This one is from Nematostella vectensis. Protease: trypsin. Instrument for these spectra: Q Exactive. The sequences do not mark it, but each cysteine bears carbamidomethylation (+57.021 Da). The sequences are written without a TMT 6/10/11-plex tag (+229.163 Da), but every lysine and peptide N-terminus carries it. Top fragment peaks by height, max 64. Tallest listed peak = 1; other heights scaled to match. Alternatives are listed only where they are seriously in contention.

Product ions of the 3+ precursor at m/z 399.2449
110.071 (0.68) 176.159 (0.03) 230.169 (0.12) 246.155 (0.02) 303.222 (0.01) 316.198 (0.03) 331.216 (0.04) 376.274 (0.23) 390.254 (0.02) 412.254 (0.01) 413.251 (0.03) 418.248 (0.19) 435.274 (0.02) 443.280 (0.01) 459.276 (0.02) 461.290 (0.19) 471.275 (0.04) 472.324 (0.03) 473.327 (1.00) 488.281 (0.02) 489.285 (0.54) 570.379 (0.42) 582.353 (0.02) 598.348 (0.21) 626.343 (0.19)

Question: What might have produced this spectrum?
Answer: TSAHPPK
Conf.: firm, 99%
Alternatives: none

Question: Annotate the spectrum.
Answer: y1 = 376.274; y2 = 473.327; y3 = 570.379; b1 = 331.216; b2 = 418.248; b3 = 489.285; b4 = 626.343; b3-H2O = 471.275; a1 = 303.222; a2 = 390.254; a3 = 461.290; a4 = 598.348; Imm-H = 110.071; intact tag = 230.169